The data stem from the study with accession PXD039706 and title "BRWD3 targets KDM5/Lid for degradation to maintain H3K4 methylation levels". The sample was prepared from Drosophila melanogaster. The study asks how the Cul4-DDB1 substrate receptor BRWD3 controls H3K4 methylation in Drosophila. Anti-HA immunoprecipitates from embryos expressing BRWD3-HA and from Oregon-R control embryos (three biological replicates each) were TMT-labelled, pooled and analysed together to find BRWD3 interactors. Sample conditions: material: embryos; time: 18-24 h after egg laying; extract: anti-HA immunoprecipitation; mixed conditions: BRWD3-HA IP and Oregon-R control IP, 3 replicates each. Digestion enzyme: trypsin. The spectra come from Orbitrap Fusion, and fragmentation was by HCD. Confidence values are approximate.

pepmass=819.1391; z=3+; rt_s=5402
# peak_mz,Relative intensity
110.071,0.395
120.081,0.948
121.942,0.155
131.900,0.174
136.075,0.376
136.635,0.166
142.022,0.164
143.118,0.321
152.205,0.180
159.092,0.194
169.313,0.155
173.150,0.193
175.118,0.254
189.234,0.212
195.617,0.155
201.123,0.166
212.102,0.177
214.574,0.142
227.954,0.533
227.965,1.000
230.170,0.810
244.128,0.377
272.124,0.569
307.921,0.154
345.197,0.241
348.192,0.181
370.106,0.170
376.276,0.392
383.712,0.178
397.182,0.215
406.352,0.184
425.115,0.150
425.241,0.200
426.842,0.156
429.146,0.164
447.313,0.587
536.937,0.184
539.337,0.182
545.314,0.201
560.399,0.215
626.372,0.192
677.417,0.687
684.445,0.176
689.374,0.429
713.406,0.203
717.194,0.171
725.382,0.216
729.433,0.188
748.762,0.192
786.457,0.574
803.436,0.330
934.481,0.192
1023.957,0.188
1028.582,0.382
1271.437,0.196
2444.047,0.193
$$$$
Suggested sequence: (tmt)-TVDALGLELNMPGNQLLAK(tmt)
Probability correct: 0.90
Elemental formula: C103[13C]8H189N25[15N]2O32S; Error: +1.3 ppm; Share of listed intensity explained: 21%; Backbone bonds with an ion: 7 of 18; Observed mass: 2454.395 Da; Residues the ladder does not order: T1-D3, A4-L5, L7-E8, L9-L16
Peak assignments: 376.276 (y1), 447.313 (y2), 560.399 (y3), 545.314 (b3), 729.433 (b5), 786.457 (b6), 1028.582 (b8), 230.170 (cleaved tag)